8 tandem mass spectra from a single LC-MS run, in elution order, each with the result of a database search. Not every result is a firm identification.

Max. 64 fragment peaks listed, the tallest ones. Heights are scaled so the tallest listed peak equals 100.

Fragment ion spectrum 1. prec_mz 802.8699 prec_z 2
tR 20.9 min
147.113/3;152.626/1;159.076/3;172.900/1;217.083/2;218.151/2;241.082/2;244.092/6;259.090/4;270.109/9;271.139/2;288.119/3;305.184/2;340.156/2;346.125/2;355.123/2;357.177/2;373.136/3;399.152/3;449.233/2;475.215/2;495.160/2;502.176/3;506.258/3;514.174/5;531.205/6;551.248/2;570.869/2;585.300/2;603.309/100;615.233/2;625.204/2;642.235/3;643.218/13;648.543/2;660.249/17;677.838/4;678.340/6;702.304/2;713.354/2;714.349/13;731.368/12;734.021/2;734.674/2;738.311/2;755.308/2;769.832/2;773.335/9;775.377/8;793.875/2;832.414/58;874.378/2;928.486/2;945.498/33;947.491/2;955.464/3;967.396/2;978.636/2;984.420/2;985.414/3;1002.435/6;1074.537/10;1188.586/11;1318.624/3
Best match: ASEENEITQPGGSSAK
Probability: 99%
Could also be: none close
Calculated mass: 1603.7326 Da; Cleavages seen: 13 of 15; Protein match: Zinc finger and BTB domain-containing protein 20 (ZBTB20, Q9HC78); Protein's organism: Homo sapiens
Ion assignments: 147.113: y_1, 159.076: b_2, 217.083: int SE, 218.151: y_2, 241.082: int EE-H2O, 244.092: int EN, 259.090: int EE, 270.109: b_3-H2O, 288.119: b_3, 305.184: y_3, 346.125: int SEE, 355.123: int EEN-H2O, 357.177: y_8-H2O^2, 373.136: int EEN, 399.152: b_4-H2O, 449.233: y_5, 502.176: int EENE, 506.258: y_6, 514.174: b_5-NH3, 531.205: b_5, 585.300: y_7-H2O, 603.309: y_7, 642.235: b_6-H2O, 643.218: b_6-NH3, 660.249: b_6, 713.354: y_8-H2O, 714.349: y_8-NH3, 731.368: y_8, 773.335: b_7, 793.875: precursor-H2O^2, 832.414: y_9, 874.378: b_8, 945.498: y_10, 984.420: b_9-H2O, 985.414: b_9-NH3, 1002.435: b_9, 1074.537: y_11, 1188.586: y_12

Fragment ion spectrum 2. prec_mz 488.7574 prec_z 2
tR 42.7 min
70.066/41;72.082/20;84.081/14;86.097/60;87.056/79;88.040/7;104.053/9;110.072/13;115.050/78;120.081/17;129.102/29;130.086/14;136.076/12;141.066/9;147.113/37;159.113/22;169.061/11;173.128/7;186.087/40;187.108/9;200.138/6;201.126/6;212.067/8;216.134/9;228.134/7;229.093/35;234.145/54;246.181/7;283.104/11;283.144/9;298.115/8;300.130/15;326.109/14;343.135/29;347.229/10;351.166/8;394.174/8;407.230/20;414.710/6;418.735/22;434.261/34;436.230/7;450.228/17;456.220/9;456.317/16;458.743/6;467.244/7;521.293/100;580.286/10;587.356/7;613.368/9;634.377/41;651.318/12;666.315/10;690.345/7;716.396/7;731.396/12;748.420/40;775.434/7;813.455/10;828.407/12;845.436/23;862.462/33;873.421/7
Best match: [Carbamyl]-ANNLSSLSK
Probability: 99%
Could also be: none close
Calculated mass: 975.4985 Da; Cleavages seen: 8 of 8; Protein match: Vesicle-trafficking protein SEC22b (SEC22B, O75396); Protein's organism: Homo sapiens
Ion assignments: 84.081: imm(K-NH3), 86.097: imm(L/I), 87.056: a_1, 115.050: b_1, 129.102: y_1-H2O, 130.086: y_1-NH3, 147.113: y_1, 200.138: int NL-CO, 212.067: b_2-NH3, 216.134: y_2-H2O, 228.134: int NL, 229.093: b_2, 234.145: y_2, 326.109: b_3-NH3, 343.135: b_3, 347.229: y_3, 434.261: y_4, 456.220: b_4, 521.293: y_5, 634.377: y_6, 731.396: y_7-NH3, 748.420: y_7, 845.436: y_8-NH3, 862.462: y_8

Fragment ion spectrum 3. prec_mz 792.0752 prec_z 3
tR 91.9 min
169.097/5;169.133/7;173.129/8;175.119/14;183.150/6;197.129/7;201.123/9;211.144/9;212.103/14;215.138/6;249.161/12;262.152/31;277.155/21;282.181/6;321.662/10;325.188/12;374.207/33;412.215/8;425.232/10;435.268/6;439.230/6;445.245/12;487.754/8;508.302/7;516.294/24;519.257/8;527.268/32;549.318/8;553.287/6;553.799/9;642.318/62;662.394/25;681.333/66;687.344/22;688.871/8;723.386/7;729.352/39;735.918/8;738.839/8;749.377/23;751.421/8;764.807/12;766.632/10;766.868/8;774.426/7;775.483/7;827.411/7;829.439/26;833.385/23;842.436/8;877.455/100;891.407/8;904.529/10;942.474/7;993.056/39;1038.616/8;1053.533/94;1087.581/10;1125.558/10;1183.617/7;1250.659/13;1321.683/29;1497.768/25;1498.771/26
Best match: [Carbamyl]-VLHSSNPVPLYAPNLSPPADSR
Probability: 99%
Could also be: none close
Calculated mass: 2373.2077 Da; Cleavages seen: 11 of 21; Protein match: Zinc finger protein 592 (ZNF592, Q92610); Protein's organism: Homo sapiens
Ion assignments: 169.097: int AP, 169.133: int PV-CO, 173.129: int LS-CO, 175.119: y_1, 183.150: int PL-CO, 197.129: int PV, 201.123: int LS, 211.144: int PL, 212.103: int NP, 249.161: int LY-CO, 262.152: y_2, 277.155: int LY, 321.662: y_6^2, 325.188: int PNL, 374.207: int PLY, 412.215: int PNLS, 439.230: b_8^2, 445.245: int PLYA, 487.754: b_9^2, 527.268: y_10^2, 642.318: y_6, 681.333: b_6, 729.352: y_7, 749.377: y_14^2, 842.436: y_8, 877.455: b_8, 1053.533: y_10, 1087.581: b_10, 1250.659: b_11, 1321.683: b_12, 1497.768: y_14, 1498.771: y_14 13C

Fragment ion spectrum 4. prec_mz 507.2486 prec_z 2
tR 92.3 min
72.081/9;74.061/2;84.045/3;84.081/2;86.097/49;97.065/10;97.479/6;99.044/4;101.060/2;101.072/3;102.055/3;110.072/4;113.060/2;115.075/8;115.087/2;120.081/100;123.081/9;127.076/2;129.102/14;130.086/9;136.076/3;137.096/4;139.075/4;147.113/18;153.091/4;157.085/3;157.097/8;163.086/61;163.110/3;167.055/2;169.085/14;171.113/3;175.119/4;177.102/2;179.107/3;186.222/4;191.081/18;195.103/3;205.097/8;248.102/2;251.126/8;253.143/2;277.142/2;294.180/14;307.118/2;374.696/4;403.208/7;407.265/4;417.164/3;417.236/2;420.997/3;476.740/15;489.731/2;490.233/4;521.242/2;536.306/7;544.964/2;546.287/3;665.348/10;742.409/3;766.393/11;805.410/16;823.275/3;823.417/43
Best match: [Carbamyl]-FGTEELFK
Probability: 99%
Could also be: none close
Calculated mass: 1012.4866 Da; Cleavages seen: 7 of 7
Ion assignments: 74.061: imm(T), 84.045: imm(E-H2O), 84.081: imm(K-NH3), 86.097: imm(L/I), 102.055: imm(E), 120.081: imm(F), 129.102: y_1-H2O, 130.086: y_1-NH3, 147.113: y_1, 163.086: a_1, 191.081: b_1, 248.102: b_2, 294.180: y_2, 374.696: y_6-H2O^2, 403.208: y_7-H2O^2, 407.265: y_3, 417.164: int GTEE, 536.306: y_4, 665.348: y_5, 766.393: y_6, 805.410: y_7-H2O, 823.417: y_7

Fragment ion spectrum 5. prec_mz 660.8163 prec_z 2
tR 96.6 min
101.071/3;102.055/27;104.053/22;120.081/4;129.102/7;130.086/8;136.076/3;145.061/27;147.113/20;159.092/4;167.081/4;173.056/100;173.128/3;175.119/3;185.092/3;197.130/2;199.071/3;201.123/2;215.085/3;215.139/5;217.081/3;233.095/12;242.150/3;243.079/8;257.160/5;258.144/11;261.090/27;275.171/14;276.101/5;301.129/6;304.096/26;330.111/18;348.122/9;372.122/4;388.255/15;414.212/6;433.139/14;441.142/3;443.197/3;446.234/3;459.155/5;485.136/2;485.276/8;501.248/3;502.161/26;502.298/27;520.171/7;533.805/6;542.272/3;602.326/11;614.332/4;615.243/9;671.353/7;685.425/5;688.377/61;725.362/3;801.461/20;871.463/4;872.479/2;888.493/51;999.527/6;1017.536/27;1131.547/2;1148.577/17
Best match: [Carbamyl]-EMESIWNLQK
Probability: 99%
Could also be: none close
Calculated mass: 1319.6180 Da; Cleavages seen: 9 of 9; Protein match: FMR1-interacting protein NUFIP2 (NUFIP2, Q7Z417); Protein's organism: Homo sapiens
Ion assignments: 101.071: imm(Q), 102.055: imm(E), 104.053: imm(M), 129.102: y_1-H2O, 130.086: y_1-NH3, 145.061: a_1, 147.113: y_1, 159.092: imm(W), 173.056: b_1, 173.128: int SI-CO, 199.071: int ES-H2O, 201.123: int SI, 217.081: int ES, 233.095: int ME-CO, 242.150: int LQ, 243.079: int ME-H2O, 257.160: y_2-H2O, 258.144: y_2-NH3, 261.090: int ME, 275.171: y_2, 276.101: a_2, 301.129: int WN, 304.096: b_2, 330.111: int MES-H2O, 348.122: int MES, 388.255: y_3, 414.212: int IWN, 433.139: b_3, 485.276: y_4-NH3, 501.248: int SIWN, 502.161: b_4-H2O, 502.298: y_4, 520.171: b_4, 542.272: int WNLQ, 615.243: b_5-H2O, 671.353: y_5-NH3, 688.377: y_5, 801.461: y_6, 871.463: y_7-NH3, 888.493: y_7, 999.527: y_8-H2O, 1017.536: y_8, 1131.547: y_9-NH3, 1148.577: y_9

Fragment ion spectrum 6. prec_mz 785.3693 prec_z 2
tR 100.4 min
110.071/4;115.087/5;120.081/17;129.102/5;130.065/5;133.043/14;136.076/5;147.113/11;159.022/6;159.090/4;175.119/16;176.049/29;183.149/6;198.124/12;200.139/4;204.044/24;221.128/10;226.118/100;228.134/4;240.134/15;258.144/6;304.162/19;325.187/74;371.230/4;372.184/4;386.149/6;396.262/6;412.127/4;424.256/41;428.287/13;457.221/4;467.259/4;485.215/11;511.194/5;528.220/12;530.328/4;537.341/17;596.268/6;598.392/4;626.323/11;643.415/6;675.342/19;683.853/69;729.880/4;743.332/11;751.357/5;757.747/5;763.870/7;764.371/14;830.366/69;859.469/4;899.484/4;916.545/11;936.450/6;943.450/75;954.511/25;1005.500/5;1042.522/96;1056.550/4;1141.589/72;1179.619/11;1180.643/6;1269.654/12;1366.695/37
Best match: [Carbamyl]-C[Carbamidomethyl]PQVVISFYEER
Probability: 99%
Could also be: none close
Calculated mass: 1568.7293 Da; Cleavages seen: 10 of 11; Protein match: Chromobox protein homolog 1 (CBX1, P83916); Protein's organism: Homo sapiens
Ion assignments: 120.081: imm(F), 133.043: imm(C(cam)), 136.076: imm(Y), 175.119: y_1, 176.049: a_1, 198.124: int PQ-CO, 200.139: int QV-CO, 204.044: b_1, 226.118: int PQ, 228.134: int QV, 304.162: y_2, 325.187: int PQV, 412.127: b_3-NH3, 424.256: int PQVV, 511.194: b_4-NH3, 528.220: b_4, 537.341: int PQVVI, 596.268: y_4, 626.323: y_10-H2O^2, 675.342: y_11-NH3^2, 683.853: y_11^2, 743.332: y_5, 830.366: y_6, 943.450: y_7, 1042.522: y_8, 1141.589: y_9, 1269.654: y_10, 1366.695: y_11

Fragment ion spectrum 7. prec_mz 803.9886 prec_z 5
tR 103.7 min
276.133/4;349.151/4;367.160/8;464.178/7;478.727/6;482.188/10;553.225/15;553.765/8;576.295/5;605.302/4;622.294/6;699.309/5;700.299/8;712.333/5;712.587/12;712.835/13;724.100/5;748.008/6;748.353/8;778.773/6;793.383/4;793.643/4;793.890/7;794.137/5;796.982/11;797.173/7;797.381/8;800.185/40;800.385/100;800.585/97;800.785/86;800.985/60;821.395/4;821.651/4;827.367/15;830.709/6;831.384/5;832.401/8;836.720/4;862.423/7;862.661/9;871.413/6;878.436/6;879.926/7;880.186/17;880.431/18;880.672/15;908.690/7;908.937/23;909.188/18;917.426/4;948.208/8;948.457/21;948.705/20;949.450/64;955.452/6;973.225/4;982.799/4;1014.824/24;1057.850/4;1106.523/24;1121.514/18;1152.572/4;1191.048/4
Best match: QPGTDAFQKPVPLEQHPDYAEYIFHPMDLC[Carbamidomethyl]TLEK as its M+1 isotope
Probability: 60%
Could also be: none close
Ion assignments: 367.160: b_4-NH3, 478.727: b_9-NH3^2, 482.188: b_5-NH3, 553.225: b_6-NH3, 553.765: y_9^2, 576.295: b_11-H2O^2, 605.302: int PLEQH, 622.294: y_10^2, 699.309: b_7-H2O, 700.299: b_7-NH3, 748.008: y_18^3, 800.185: precursor-H2O^5, 800.385: precursor-NH3^5, 800.585: precursor-NH3^5 13C, 800.785: precursor-NH3^5 13C2, 800.985: precursor-NH3^5 13C3, 827.367: b_8-H2O, 878.436: y_7, 949.450: y_23^3, 955.452: b_9-H2O, 1014.824: y_25^3, 1106.523: y_9, 1121.514: y_18^2, 1152.572: b_11-NH3

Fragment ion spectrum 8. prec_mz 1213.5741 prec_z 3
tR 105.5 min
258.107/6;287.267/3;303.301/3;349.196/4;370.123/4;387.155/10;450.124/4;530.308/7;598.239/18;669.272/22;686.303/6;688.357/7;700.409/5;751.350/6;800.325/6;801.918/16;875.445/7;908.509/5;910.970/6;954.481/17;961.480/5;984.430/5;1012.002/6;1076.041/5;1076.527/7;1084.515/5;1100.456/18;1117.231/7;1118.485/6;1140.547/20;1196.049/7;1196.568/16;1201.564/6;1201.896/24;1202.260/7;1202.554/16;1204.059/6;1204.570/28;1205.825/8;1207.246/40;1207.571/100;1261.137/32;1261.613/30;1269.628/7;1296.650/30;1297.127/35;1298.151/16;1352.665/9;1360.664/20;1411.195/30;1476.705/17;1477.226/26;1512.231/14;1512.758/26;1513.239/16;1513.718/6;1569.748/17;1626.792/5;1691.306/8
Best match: QEELDAMTQALQEQDSAFGAVHAQMHAAVGQLGR as its M+1 isotope
Probability: 90%
Could also be: none close
Calculated mass: 3636.7049 Da; Cleavages seen: 21 of 33; Protein match: Protein PML (PML, P29590); Protein's organism: Homo sapiens
Ion assignments: 258.107: b_2, 370.123: b_3-NH3, 387.155: b_3, 530.308: y_5, 598.239: b_5-NH3, 669.272: b_6-NH3, 686.303: b_6, 688.357: y_13^2, 700.409: y_7, 800.325: b_7-NH3, 801.918: y_16^2, 875.445: y_17^2, 908.509: y_9, 910.970: y_18^2, 954.481: y_19^2, 1012.002: y_20^2, 1076.041: y_21^2, 1100.456: b_10-NH3, 1140.547: y_22^2, 1196.049: y_23-NH3^2, 1204.570: y_23^2, 1207.246: precursor-H2O^3, 1207.571: precursor-NH3^3, 1261.137: y_24^2, 1296.650: y_25^2, 1360.664: y_26^2, 1411.195: y_27^2, 1476.705: y_28^2, 1512.231: y_29^2, 1569.748: y_30^2

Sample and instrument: The sample is from Homo sapiens. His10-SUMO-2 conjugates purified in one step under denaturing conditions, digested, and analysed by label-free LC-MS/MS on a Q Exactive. The sample: strain: U2OS; treatment: hydroxyurea; time: 24 h; extract: His10-SUMO-2 conjugate purification (denaturing). Proteolysis was carried out with trypsin. Fragmented using HCD.